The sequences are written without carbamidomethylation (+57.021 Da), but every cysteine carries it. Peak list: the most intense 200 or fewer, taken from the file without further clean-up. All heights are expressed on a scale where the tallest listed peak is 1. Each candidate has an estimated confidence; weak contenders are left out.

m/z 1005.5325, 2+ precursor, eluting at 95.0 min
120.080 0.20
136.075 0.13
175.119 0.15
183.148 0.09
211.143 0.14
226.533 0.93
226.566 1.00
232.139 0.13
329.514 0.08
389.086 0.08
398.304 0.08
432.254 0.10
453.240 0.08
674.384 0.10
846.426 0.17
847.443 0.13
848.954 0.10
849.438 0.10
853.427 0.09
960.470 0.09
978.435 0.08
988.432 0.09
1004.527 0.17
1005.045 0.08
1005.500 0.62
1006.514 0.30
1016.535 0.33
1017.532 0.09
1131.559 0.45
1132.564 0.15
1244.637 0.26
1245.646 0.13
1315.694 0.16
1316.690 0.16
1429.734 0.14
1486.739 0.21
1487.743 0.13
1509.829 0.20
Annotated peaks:
175.119  y(1) +R
232.139  y(2) +G
432.254  y(4) +TV
674.384  y(6) +IE
846.426  y(8) +GD
1016.535  y(10) +GL
1131.559  y(11) +D
1244.637  y(12) +I
1315.694  y(13) +A
1429.734  y(14) +N
1486.739  y(15) +G
848.954  y(17)^2 +PL
1017.532  y(10) iso1
1132.564  y(11) iso1
1245.646  y(12) iso1
1316.690  y(13) iso1
1487.743  y(15) iso1
Candidate: VVDPLGNAIDGLGDIETVGR
ID confidence: 99%
Theoretical neutral mass: 2009.0429 Da | Backbone bonds with an ion: 12 of 19 | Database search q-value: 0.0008 | Measured neutral mass: 2009.050 Da | Residues whose order the peaks leave open: V1-D3, P4-L5, G11-L12, G13-D14, I15-E16, T17-V18

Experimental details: Sample details: material: tomb wall material. The proteins underwent trypsin digestion. The instrument used was Orbitrap Exploris 480.